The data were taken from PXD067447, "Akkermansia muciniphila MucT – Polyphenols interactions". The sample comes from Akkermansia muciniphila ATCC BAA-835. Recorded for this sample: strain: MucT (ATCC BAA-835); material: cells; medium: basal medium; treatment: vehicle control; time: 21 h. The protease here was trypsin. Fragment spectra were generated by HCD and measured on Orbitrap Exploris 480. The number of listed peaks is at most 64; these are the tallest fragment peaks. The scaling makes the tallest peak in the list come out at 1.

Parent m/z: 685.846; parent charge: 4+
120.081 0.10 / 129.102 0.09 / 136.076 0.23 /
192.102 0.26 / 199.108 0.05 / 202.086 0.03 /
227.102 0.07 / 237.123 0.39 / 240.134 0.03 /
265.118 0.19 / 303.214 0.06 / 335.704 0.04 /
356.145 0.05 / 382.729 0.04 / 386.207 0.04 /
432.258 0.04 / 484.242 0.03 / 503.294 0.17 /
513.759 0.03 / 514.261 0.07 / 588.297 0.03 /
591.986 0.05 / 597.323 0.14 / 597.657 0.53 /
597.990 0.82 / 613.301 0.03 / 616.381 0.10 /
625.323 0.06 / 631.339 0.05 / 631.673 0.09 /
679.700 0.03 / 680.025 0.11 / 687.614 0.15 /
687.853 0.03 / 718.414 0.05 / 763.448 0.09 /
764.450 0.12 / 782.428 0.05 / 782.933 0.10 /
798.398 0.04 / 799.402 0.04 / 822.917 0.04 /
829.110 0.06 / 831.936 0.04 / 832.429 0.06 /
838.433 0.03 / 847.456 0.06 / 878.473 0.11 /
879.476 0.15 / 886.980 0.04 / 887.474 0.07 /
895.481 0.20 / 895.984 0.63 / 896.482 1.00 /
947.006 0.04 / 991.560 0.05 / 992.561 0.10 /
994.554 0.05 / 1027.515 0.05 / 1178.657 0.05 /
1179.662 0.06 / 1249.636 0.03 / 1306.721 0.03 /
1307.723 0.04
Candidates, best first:
  TQTAEKDFILTDQPSAVGWYADRK - 60%
What each peak is: 303.214 (y(2)), 838.433 (y(6)), 1249.636 (y(11)), 625.323 (y(11)^2), 129.102 (y(1)-18), 120.081 (F immonium), 136.076 (Y immonium)
Looks chimeric with: YTPEEKQSVLDFIAERK (3+, m/z 685.03): 265.118 (b(2)), 432.258 (y(3)), 503.294 (y(4)), 616.381 (y(5)), 763.448 (y(6)), 878.473 (y(7)), 991.560 (y(8))